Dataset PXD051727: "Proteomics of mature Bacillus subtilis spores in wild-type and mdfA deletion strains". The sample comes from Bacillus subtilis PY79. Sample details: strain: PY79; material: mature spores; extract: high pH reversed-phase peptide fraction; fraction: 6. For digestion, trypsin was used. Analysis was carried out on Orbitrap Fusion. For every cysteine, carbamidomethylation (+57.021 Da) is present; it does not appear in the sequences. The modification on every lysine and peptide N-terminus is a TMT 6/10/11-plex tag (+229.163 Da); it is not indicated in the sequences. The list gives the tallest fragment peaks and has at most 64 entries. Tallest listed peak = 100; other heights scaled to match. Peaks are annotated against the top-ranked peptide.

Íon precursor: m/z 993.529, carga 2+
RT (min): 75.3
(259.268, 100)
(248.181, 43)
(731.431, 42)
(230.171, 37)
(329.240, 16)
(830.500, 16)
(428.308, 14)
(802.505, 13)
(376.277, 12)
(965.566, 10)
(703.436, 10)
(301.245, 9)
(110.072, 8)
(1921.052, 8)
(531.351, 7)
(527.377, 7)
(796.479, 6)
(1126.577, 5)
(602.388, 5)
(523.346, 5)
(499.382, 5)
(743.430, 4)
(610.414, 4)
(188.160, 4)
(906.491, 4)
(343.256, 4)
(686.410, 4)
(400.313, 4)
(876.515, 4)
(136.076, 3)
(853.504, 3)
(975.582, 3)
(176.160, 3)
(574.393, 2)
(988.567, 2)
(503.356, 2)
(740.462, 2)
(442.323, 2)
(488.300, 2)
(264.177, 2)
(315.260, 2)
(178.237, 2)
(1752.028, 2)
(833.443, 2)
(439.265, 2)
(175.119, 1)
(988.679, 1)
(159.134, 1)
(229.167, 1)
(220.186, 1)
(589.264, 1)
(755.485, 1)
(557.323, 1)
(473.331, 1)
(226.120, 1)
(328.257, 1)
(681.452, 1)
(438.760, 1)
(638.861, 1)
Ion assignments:
230.171  intact tag
329.240  b1
428.308  b2
376.277  y1
301.245  a1
527.377  b3
796.479  b6-CH4SO
1126.577  y7
523.346  y2
499.382  a3
743.430  y4
610.414  b4-CH4SO
906.491  y5
686.410  y3
400.313  a2
136.076  imm(Y)
853.504  b7-CH4SO
681.452  b5-CH4SO
Proposed peptide: VVVM[Oxidation]ADGYYGYFK
Assignment confidence: almost certain, 99%
Modifications: oxidation on M4 | Elemental formula: C89[13C]8H142N16[15N]2O24S | Calculated monoisotopic mass: 1985.0374 Da | Intensity explained: 31% | Backbone bonds with an ion: 9 of 12 | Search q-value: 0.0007 | Species: Bacillus subtilis | Measured neutral mass: 1985.043 Da | Order not fixed by the main ion series: M4-D6, G7-Y8